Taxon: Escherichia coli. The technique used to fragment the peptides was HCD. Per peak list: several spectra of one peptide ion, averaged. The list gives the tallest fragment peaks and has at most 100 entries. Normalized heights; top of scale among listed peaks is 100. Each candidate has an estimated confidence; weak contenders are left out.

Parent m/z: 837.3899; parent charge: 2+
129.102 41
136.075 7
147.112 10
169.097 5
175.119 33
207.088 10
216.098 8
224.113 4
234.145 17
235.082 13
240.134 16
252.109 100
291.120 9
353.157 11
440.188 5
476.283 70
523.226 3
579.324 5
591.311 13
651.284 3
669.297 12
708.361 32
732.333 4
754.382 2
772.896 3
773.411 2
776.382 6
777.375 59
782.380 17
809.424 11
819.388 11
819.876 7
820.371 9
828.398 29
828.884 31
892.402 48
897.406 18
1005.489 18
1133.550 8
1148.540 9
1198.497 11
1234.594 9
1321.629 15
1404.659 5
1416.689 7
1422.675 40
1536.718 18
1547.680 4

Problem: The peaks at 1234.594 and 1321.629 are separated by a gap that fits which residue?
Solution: Observed difference: 87.035. Matching residue: serine (S). Residue mass: 87.032.

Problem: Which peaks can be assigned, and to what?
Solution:
mz,ion
175.119,y1 +R
476.283,y4 +STL
591.311,y5 +N(deam)
777.375,y7 +GE
892.402,y8 +N(deam)
1005.489,y9 +L
1133.550,y10 +Q
1234.594,y11 +T
1321.629,y12 +S
1422.675,y13 +T
1536.718,y14 +N
252.109,b2 +HN
353.157,b3 +T
440.188,b4 +S
669.297,b6 +TQ
782.380,b7 +L
897.406,b8 +N(deam)
1198.497,b11 +GEN(deam)
1404.659,y13-H2O
235.082,b2-NH3
523.226,b5-H2O
651.284,b6-H2O
224.113,a2
754.382,a7
828.884,parent-NH3 2+
216.098,int(NT)

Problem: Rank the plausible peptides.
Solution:
1. HNTSTQLN(deam)GEN(deam)STLR | confident, 99%

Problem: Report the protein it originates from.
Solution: Iron-sulfur cluster assembly protein SufD (sufD, P77689), residues 255 to 269.

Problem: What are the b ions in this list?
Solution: b2, b3, b4, b6, b7, b8 and b11.

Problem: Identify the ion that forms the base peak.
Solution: m/z 252.109, ion b2, the first 2 residues (HN), charge 1+.